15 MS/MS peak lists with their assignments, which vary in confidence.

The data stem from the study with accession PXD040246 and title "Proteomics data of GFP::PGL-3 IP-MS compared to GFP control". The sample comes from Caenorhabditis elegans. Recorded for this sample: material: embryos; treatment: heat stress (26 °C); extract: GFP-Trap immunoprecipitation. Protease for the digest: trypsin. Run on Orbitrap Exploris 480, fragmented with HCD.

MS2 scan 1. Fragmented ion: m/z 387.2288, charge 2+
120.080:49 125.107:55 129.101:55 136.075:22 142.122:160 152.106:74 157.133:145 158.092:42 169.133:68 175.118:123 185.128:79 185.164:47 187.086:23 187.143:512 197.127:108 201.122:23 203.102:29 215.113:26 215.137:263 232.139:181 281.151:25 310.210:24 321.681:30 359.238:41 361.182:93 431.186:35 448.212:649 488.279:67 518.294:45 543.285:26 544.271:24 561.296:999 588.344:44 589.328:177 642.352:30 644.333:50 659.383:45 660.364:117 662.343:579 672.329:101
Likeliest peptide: unknown

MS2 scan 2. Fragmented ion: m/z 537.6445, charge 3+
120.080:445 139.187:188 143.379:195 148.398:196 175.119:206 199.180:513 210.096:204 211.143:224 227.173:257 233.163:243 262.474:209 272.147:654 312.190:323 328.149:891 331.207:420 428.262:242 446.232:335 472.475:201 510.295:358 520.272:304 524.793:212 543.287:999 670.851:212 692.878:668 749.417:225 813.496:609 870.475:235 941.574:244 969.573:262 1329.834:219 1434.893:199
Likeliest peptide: no confident match

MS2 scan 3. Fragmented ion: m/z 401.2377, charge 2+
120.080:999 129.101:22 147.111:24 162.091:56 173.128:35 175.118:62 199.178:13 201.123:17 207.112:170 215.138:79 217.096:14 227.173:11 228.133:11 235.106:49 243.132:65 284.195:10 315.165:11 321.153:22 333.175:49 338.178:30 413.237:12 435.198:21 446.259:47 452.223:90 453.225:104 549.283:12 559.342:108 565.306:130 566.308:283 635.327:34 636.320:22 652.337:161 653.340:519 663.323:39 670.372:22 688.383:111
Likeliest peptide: IELLGEK
Probability correct: 90%
Calculated mass: 800.4644 Da
Cleavages seen: 5 of 6
From protein: HoloCentric chromosome binding Protein (hcp-2, Q22257)
Protein positions: 241-247
Species: Caenorhabditis elegans
Annotated peaks:
129.101  y1-H2O
147.111  y1
215.138  a2
243.132  b2
315.165  y3-H2O
333.175  y3
446.259  y4
559.342  y5
670.372  y6-H2O
688.383  y6

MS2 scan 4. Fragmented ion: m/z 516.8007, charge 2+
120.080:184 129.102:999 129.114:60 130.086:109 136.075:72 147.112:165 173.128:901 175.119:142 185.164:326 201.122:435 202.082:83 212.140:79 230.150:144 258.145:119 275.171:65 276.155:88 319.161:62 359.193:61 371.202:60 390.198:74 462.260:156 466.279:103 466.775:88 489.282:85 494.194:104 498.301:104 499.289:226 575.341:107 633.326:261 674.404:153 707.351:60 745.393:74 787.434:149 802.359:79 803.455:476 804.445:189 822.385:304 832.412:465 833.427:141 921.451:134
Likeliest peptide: TKEVLSVEK
Probability correct: 99%
Calculated mass: 1031.5863 Da
Cleavages seen: 7 of 8
From protein: Selenoprotein F (CELE_Y76B12C.3, Q9N4C6)
Protein positions: 129-137
Species: Caenorhabditis elegans
Annotated peaks:
129.102  y1-H2O
130.086  y1-NH3
147.112  y1
212.140  b2-H2O
230.150  b2
258.145  y2-H2O
276.155  y2
359.193  b3
462.260  y4
466.279  y8^2+
575.341  y5
674.404  y6
803.455  y7

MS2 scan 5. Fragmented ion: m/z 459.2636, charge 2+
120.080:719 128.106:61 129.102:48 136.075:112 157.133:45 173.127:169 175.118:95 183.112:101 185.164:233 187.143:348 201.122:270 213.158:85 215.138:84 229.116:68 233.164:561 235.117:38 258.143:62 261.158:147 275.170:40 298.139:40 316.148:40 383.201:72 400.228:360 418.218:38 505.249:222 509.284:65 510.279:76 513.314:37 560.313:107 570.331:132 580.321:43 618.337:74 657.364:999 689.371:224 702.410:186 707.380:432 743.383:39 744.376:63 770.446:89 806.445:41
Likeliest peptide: FLSGLPAGR
Probability correct: 98%
Calculated mass: 916.5131 Da
Cleavages seen: 6 of 8
From protein: Conserved oligomeric Golgi complex subunit 4 (cogc-4, Q95XZ0)
Protein positions: 10-18
Species: Caenorhabditis elegans
Annotated peaks:
120.080  imm(F)
173.127  internal-LS-CO
175.118  y1
183.112  internal-LS-H2O
201.122  internal-LS
233.164  a2
258.143  internal-LSG
261.158  b2
383.201  y4-NH3
400.228  y4
513.314  y5
570.331  y6
657.364  y7
770.446  y8

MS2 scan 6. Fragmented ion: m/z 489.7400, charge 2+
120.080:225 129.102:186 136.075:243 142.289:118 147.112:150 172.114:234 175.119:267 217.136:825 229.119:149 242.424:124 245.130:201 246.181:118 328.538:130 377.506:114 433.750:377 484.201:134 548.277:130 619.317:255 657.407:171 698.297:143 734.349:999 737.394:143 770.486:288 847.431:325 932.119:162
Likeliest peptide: MLDAMLER
Probability correct: 95%
Calculated mass: 977.4674 Da
Cleavages seen: 5 of 7
From protein: DUF3453 domain-containing protein (symk-1, O16929)
Protein positions: 658-665
Species: Caenorhabditis elegans
Annotated peaks:
175.119  y1
217.136  a2
229.119  internal-LD
245.130  b2
548.277  y4
619.317  y5
734.349  y6
847.431  y7

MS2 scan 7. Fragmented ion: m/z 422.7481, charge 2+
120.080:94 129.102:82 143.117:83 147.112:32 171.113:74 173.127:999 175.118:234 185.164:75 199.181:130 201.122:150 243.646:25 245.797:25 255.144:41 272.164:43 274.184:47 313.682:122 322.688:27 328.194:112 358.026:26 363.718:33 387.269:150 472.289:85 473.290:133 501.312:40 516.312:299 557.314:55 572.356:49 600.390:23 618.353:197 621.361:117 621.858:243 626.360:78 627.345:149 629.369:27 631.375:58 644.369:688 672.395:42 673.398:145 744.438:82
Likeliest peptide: SLQELVR
Probability correct: 85%
Calculated mass: 843.4814 Da
Cleavages seen: 5 of 6
From protein: Tyrosine protein-kinase src-1 (src-1, G5EE56)
Protein positions: 214-220
Species: Caenorhabditis elegans
Annotated peaks:
173.127  a2
175.118  y1
201.122  b2
274.184  y2
313.682  y5-H2O^2+
322.688  y5^2+
387.269  y3
516.312  y4
626.360  y5-H2O
627.345  y5-NH3
644.369  y5

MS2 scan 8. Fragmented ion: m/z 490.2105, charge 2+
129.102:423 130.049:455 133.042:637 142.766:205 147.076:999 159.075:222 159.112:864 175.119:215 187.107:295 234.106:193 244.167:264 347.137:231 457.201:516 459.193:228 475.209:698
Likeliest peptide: SVC[Carbamidomethyl]SAPSGSQ
Probability correct: 85%
Calculated mass: 978.4077 Da
Cleavages seen: 5 of 9
From protein: WD repeat and FYVE domain-containing protein 2 (wdfy-2, Q18964)
Protein positions: 406-415
Species: Caenorhabditis elegans
Annotated peaks:
130.049  y1-NH3
133.042  imm(C(cam))
147.076  y1
159.075  internal-SA
159.112  a2
187.107  b2
234.106  y2
347.137  b3
457.201  y5-H2O
475.209  y5

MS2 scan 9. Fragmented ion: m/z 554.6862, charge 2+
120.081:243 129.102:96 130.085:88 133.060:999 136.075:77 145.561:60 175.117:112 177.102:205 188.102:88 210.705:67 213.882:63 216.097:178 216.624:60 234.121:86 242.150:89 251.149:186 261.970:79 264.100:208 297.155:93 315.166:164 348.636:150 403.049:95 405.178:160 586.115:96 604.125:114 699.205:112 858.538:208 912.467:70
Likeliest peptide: no peptide assigned

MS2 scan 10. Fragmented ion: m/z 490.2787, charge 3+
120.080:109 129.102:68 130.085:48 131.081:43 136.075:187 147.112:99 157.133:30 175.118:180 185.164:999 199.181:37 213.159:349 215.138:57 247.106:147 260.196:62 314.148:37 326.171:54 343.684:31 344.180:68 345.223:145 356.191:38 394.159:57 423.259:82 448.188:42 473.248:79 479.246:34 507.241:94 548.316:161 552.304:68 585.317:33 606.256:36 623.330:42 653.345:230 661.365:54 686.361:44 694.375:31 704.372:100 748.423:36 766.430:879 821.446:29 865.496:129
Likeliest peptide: KEFANVVKEYLK isolated at M+1
Probability correct: 30%
Other possibilities: NLQPLQVQPYLR (prob. 25%)
More than one sequence is compatible with the scan.
Annotated peaks under the best match:
120.080  imm(F)
129.102  y1-H2O
130.085  y1-NH3
136.075  imm(Y)
147.112  y1
260.196  y2
423.259  y3
552.304  y4
661.365  b11^2+

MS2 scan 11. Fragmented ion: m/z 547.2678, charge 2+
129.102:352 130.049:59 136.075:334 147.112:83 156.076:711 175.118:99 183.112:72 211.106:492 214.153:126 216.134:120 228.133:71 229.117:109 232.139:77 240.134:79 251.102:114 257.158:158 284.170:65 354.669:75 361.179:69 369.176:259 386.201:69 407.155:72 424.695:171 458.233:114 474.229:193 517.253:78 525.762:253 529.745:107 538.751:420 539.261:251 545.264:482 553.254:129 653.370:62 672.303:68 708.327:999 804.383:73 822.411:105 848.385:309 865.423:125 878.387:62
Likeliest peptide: no peptide assigned

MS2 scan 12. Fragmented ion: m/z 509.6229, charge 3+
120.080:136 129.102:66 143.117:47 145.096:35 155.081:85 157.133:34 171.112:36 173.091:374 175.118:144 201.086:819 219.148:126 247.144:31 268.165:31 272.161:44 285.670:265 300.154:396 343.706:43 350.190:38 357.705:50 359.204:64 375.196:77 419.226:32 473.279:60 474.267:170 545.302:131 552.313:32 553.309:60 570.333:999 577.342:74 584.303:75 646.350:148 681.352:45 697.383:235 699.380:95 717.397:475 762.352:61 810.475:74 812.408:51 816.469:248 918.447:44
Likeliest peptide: no peptide assigned

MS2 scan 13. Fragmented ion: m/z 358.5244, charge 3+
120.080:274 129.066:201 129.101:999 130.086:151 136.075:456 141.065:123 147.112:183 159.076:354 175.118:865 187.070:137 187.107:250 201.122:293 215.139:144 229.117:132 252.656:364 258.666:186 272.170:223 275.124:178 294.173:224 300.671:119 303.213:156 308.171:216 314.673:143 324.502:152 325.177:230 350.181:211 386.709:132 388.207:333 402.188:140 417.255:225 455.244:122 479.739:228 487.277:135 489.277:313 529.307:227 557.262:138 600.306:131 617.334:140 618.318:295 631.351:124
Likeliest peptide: not identified

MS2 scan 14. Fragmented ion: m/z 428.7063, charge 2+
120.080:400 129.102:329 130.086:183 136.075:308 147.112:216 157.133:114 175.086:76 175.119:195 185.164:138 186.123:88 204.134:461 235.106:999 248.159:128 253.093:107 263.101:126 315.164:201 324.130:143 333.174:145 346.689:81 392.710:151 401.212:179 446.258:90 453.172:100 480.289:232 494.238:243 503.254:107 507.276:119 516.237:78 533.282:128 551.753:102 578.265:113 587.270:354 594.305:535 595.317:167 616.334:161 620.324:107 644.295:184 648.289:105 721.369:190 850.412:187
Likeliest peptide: DFSTSATK
Probability correct: 70%
Annotated peaks:
120.080  imm(F)
129.102  y1-H2O
130.086  y1-NH3
147.112  y1
235.106  a2
248.159  y2
263.101  b2
507.276  y5
594.305  y6

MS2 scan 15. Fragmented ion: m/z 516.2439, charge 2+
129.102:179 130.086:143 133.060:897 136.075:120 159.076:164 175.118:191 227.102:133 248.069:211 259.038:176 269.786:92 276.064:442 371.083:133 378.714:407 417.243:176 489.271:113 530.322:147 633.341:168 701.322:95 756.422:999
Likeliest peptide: DC[Carbamidomethyl]PELAAQK
Probability correct: 80%
Annotated peaks:
129.102  y1-H2O
130.086  y1-NH3
227.102  internal-PE
248.069  a2
276.064  b2
378.714  y7^2+
417.243  y4
530.322  y5
756.422  y7